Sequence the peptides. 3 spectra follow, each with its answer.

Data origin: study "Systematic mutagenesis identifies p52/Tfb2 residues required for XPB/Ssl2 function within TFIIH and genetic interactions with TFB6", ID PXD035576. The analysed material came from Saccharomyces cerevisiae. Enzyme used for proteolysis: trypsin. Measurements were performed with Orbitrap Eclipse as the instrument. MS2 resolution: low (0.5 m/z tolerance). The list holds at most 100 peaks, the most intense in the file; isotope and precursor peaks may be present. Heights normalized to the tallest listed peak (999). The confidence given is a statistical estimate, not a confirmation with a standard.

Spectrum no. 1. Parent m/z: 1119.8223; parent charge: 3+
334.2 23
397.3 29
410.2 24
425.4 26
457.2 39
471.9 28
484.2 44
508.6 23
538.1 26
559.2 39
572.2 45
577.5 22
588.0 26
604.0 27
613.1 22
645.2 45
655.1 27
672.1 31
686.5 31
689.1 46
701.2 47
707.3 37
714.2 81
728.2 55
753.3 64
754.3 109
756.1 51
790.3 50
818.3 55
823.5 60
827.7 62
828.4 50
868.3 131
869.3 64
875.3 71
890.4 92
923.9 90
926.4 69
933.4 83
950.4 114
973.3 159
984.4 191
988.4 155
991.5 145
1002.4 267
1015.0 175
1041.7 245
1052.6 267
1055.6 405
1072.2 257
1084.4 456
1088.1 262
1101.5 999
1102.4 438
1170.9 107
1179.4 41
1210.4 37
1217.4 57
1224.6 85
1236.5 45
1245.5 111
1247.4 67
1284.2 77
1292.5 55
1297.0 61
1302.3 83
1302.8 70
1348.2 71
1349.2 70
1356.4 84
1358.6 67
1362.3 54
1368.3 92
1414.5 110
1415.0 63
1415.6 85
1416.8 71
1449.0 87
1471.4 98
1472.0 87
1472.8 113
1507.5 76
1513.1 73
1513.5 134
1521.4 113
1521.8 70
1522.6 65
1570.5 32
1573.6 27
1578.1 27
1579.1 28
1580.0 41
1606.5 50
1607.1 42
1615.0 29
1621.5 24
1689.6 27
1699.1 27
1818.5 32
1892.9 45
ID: SNITNDEEDEDNDERNELKIDDLNESYK at M+1
Estimated probability: 90%
Runners-up: SNITNDEEDEDN(+0.98)DERNELKIDDLNESYK (5%)
Explained intensity: 20%
Protein: General transcription and DNA repair factor IIH subunit TFB1 (TFB1, P32776)
Precursor neutral mass: 3356.445 Da (M+1 peak)
Ion assignments (top candidate): 397.3 (y(3)), 645.2 (b(6)), 753.3 (y(6)), 754.3 (b(19) 3+), 868.3 (y(7)), 869.3 (y(7) 13C), 933.4 (y(15) 2+), 991.5 (y(16) 2+), 1015.0 (y(25) 3+), 1052.6 (y(26) 3+), 1224.6 (y(10)), 1245.5 (b(11)-NH3 or b(21) 2+), 1302.3 (b(22) 2+), 1356.4 (y(22) 2+), 1414.5 (y(23) 2+), 1471.4 (y(24) 2+), 1472.0 (b(25)-H2O 2+ or b(25)-NH3 2+), 1521.4 (y(25) 2+), 1578.1 (y(26) 2+)

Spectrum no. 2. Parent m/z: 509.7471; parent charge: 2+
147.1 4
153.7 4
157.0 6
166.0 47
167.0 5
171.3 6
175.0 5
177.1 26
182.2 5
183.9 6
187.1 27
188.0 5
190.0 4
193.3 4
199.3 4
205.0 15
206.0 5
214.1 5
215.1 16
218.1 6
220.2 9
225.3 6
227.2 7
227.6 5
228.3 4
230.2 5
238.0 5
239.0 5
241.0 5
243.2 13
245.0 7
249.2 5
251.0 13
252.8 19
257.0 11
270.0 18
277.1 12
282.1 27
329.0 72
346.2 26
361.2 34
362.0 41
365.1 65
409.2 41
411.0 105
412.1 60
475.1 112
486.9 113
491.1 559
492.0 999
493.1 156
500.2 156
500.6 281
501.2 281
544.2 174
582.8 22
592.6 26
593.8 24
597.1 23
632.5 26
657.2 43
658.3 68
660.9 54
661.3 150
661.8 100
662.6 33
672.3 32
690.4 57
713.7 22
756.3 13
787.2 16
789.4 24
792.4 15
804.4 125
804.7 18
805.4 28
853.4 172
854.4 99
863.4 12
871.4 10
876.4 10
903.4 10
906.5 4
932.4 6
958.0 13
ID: DVFLSQYF
Estimated probability: 99%
Explained intensity: 26%
Protein: Mitochondrial import receptor subunit TOM40 (TOM40, P23644)
Precursor neutral mass: 1017.480 Da
Ion assignments: 166.0 (y(1)), 187.1 (a(2)), 329.0 (y(2)), 362.0 (b(3)), 475.1 (b(4)), 500.6 (prec-H2O 2+), 544.2 (y(4) or b(5)-H2O), 657.2 (y(5)), 672.3 (b(6)-H2O), 690.4 (b(6)), 804.4 (y(6)), 853.4 (b(7)), 854.4 (b(7) 13C)

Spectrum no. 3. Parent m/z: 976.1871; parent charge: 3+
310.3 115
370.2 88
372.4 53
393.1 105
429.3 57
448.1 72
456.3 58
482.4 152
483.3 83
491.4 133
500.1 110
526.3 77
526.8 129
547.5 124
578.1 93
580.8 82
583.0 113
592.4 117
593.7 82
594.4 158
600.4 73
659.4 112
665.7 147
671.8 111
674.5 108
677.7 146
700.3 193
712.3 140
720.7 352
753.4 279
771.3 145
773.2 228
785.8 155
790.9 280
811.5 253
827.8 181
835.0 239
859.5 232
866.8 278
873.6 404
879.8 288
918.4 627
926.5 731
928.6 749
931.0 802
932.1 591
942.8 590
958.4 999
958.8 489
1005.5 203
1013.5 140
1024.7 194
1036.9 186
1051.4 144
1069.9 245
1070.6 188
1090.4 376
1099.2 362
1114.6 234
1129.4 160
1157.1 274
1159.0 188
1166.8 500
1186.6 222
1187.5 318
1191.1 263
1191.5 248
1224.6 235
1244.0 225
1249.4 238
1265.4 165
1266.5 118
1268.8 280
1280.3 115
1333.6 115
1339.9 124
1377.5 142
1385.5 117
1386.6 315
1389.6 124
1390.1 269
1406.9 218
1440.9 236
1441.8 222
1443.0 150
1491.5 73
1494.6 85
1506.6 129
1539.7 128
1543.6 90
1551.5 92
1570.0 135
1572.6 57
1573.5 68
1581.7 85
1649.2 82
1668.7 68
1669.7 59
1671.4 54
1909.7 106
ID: ILTLENLDTNDVVVEAPFTEVLQPQK at M+1
Estimated probability: 90%
Explained intensity: 20%
Protein: Actin-related protein 5 (ARP5, P53946)
Precursor neutral mass: 2925.539 Da (M+1 peak)
Ion assignments: 372.4 (y(3)), 500.1 (y(4)), 712.3 (y(6)), 720.7 (b(13) 2+), 835.0 (b(15) 2+), 942.8 (y(8)), 1013.5 (b(9)), 1157.1 (b(21) 2+), 1186.6 (y(10)), 1224.6 (b(11)-H2O), 1268.8 (b(23)-H2O 2+), 1386.6 (y(12)), 1390.1 (b(25) 2+), 1406.9 (y(25) 2+), 1440.9 (b(13)), 1441.8 (b(13) 13C), 1539.7 (b(14)), 1668.7 (b(15)), 1669.7 (b(15) 13C)